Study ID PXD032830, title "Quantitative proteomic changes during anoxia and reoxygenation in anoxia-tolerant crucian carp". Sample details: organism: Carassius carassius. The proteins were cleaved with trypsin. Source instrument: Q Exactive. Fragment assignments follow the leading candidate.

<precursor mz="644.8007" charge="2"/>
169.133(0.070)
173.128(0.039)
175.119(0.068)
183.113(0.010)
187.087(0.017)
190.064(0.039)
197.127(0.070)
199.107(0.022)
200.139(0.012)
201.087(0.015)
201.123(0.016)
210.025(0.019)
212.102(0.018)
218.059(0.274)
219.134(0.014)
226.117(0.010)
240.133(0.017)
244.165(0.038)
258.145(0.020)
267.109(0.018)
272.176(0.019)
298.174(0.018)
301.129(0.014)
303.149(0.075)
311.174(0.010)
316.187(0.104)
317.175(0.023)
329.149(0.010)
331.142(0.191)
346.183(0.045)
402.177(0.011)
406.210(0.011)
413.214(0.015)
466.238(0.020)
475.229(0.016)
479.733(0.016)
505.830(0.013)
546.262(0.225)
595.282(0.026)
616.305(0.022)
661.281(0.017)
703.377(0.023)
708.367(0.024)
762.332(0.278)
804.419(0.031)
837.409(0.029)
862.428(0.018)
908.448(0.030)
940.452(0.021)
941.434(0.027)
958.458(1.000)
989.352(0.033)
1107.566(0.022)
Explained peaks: 175.119 (y1 +R); 346.183 (y3 +GN); 475.229 (y4 +E); 546.262 (y5 +A); 762.332 (y7 +TD); 958.458 (y9 +PV); 479.733 (y9++); 218.059 (b2 +C[Carbamidomethyl]G); 331.142 (b3 +I); 940.452 (y9-H2O); 941.434 (y9-NH3); 190.064 (a2); 303.149 (a3); 169.133 (PV-CO internal); 173.128 (VT-CO internal); 183.113 (VT-H2O internal); 197.127 (PV internal); 201.087 (AE internal); 201.123 (VT internal); 298.174 (PVT internal)
Top hit: C[Carbamidomethyl]GIPVTDAEGNR (confidence 0.99)
Modified residues: carbamidomethylation on C1
Molecular formula: C51H85N17O20S
Monoisotopic mass: 1287.5877 Da
Explained intensity: 78%
Bonds covered: 7 of 11
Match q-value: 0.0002
Observed mass: 1287.587 Da
Order not shown by the fragments: C1-G2, P4-V5, T6-D7, G10-N11